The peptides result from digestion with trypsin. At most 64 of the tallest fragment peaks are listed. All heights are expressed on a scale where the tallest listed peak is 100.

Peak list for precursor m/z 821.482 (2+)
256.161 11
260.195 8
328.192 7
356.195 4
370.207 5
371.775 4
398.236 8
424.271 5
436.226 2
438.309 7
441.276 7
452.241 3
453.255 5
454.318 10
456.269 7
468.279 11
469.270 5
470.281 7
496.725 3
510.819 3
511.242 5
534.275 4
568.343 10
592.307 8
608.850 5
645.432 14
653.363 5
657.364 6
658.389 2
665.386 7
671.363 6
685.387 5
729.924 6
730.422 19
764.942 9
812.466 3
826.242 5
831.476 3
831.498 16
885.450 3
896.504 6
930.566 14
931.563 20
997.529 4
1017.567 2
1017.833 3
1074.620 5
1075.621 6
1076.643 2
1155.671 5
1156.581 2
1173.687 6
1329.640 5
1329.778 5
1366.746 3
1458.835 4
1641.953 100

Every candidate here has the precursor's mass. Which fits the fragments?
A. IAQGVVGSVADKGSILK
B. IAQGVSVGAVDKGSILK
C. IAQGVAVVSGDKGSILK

Choice A, IAQGVVGSVADKGSILK.

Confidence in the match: near certain
Fragment annotation: 260.20 (y2), 645.43 (y6), 831.50 (y8), 930.57 (y9), 1074.62 (y11), 1173.69 (y12), 1329.78 (y14), 665.39 (y14²⁺), 764.94 (y16²⁺), 370.21 (b4), 469.27 (b5), 568.34 (b6), 997.53 (b11), 1155.67 (y12-H2O), 812.47 (parent-H2O²⁺), 1641.95 (parent), 356.20 (int AQGV), 1075.62 (y11+i)